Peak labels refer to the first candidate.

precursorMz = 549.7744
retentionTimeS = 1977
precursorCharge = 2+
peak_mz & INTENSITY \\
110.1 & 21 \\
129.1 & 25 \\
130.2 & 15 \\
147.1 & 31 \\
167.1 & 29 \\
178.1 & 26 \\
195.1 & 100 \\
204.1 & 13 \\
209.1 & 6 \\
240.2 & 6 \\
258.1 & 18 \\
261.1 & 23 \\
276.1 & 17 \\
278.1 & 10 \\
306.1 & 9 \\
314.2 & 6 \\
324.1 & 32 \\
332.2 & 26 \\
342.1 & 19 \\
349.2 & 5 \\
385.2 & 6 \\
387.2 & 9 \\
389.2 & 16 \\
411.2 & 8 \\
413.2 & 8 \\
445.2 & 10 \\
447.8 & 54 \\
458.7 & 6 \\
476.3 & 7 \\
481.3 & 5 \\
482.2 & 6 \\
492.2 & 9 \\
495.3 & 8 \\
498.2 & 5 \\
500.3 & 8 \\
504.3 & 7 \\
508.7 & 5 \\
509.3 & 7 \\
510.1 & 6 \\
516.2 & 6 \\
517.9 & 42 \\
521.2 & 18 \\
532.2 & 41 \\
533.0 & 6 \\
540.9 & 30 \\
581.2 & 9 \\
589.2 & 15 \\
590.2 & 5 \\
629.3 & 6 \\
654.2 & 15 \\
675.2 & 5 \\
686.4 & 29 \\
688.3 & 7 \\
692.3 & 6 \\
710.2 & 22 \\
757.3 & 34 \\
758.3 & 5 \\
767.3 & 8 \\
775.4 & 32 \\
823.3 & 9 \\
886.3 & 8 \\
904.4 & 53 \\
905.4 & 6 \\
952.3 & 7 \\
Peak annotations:
195.1,b2+
904.4,y8+
775.4,y7+
324.1,b3+
147.1,y1+
540.9,precursor-H2O++
167.1,a2+
178.1,b2-NH3+
129.1,y1-H2O+
710.2,b7+
110.1,Imm-H
258.1,y2-H2O+
521.2,y9++
276.1,y2+
389.2,y3+
589.2,y5+
823.3,b8+
306.1,b3-H2O+
492.2,b5-H2O+
581.2,b6+
411.2,b4+
500.3,y4-H2O+
886.3,y8-H2O+
952.3,b9+
688.3,y6+
905.4,y8+ isotope
692.3,b7-H2O+
482.2,a5+
590.2,y5+ isotope
Possible peptides: {"GHESVAEIEK": "99%"}
Calculated mass: 1097.5353 Da
Intensity explained: 55%
Cleavages seen: 9 of 9
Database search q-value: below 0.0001
Protein match: Uncharacterized protein (SPN3US_0162, G5DEQ5)
Residues: 63-72
Observed mass: 1097.534 Da

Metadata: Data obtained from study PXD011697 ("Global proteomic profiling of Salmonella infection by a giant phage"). The biological material was derived from Salmonella phage SPN3US. Sample details: material: cells; medium: M9CA medium with glucose. Enzymatic digestion was performed using trypsin. Acquired on Orbitrap Fusion Lumos. MS2 resolution: low (0.5 m/z tolerance).